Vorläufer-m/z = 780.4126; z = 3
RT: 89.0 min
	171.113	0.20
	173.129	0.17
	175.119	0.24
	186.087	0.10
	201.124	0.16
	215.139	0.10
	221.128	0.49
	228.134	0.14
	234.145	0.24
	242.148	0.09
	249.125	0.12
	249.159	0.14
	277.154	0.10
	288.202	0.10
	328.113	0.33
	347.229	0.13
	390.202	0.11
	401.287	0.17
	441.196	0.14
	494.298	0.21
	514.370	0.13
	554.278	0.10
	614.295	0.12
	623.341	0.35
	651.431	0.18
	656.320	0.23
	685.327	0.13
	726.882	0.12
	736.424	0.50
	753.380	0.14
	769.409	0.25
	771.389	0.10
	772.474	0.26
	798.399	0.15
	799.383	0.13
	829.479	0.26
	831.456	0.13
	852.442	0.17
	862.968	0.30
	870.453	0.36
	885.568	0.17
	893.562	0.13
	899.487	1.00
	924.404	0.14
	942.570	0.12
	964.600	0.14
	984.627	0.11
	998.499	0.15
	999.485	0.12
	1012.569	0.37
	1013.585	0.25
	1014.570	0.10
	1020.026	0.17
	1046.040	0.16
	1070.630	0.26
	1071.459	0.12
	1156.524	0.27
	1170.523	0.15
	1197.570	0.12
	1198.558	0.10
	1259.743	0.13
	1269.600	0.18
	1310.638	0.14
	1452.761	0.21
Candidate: GDSELHDAVFVVGALDEAILLR (confidence 0.99)
Chemical formula: C104H167N27O34
Matched intensity: 17%
Bond coverage: 11 of 21
Residues whose order the peaks leave open: G1-V9, D16-A18
Annotation: y(1) at 175.119 | y(2) at 288.202 | y(3) at 401.287 | y(4) at 514.370 | y(7) at 829.479 | b(9) at 924.404 | y(8) at 942.570 | y(9) at 1013.585 | y(10) at 1070.630 | b(10) at 1071.459 | b(11) at 1170.523 | b(12) at 1269.600

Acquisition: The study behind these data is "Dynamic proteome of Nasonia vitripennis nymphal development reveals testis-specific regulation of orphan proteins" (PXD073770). Taxonomy: Nasonia vitripennis. Peptides were generated by digestion with trypsin. Instrument: Q Exactive HF.